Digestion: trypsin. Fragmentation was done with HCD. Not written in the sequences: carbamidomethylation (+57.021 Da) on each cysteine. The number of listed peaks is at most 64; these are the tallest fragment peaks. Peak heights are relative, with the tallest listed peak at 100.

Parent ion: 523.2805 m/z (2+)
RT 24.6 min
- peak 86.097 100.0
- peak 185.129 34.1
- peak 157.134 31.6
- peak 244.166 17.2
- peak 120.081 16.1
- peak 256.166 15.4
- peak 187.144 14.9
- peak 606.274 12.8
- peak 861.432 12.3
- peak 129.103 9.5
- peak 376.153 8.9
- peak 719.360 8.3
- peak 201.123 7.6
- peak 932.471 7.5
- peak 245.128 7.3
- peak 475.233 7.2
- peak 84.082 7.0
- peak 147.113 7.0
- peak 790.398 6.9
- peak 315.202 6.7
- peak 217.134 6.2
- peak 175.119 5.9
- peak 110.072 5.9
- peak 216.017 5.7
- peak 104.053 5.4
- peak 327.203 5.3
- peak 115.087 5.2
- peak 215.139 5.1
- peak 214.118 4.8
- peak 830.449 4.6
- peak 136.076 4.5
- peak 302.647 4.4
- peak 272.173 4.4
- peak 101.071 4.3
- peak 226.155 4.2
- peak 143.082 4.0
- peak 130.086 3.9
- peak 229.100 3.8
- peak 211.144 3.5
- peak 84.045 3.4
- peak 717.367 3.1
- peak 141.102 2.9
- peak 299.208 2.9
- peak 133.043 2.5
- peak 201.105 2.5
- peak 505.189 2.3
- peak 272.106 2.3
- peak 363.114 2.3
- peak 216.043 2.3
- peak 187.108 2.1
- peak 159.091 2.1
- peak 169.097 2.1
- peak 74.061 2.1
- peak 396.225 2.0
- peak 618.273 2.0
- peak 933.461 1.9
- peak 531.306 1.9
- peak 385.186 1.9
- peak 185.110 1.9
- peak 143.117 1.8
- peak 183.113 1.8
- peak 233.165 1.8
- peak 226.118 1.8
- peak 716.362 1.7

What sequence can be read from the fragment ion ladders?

With m/z 523.2805 and charge 2+, the precursor has a neutral mass of 1044.546 Da.

y ions in order from the C-terminus, measured from water plus a proton (19.018):
y1 147.113: +128.095 = K
y2 244.166: +97.053 = P
y3 315.202: +71.036 = A
y4 475.233: +160.031 = C(+57.02)
y5 606.274: +131.041 = M
y6 719.360: +113.086 = L/I
y7 790.398: +71.038 = A
y8 861.432: +71.034 = A
y9 932.471: +71.039 = A
Subtract the last y ion from the whole peptide (MH+): 113.08 = L/I

Series: b; read from: N-terminus; start: a proton (1.007):
b2 185.129: +184.122 = a gap, perhaps A + L/I
b3 256.166: +71.037 = A
b4 327.203: +71.037 = A

IAAAIMCAPK matches; calculated mass 1044.546 Da. The steps do not tell L from I, so the letters chosen there are not shown by the ladders.

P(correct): 99%
Identified fragments: y1 at 147.113; y2 at 244.166; y3 at 315.202; y4 at 475.233; y5 at 606.274; y6 at 719.360; y7 at 790.398; y8 at 861.432; y9 at 932.471; b2 at 185.129; b3 at 256.166; b4 at 327.203; y1-18 at 129.103; y1-17 at 130.086; y2-18 at 226.155; a2 at 157.134; a4 at 299.208; internal-AA-28 at 115.087; internal-AP-28 at 141.102; internal-AA at 143.082; internal-AP at 169.097; internal-AAA at 214.118; internal-MCA at 363.114; Imm-K-17 at 84.082; Imm-L/I at 86.097; Imm-M at 104.053; Imm-C(cam) at 133.043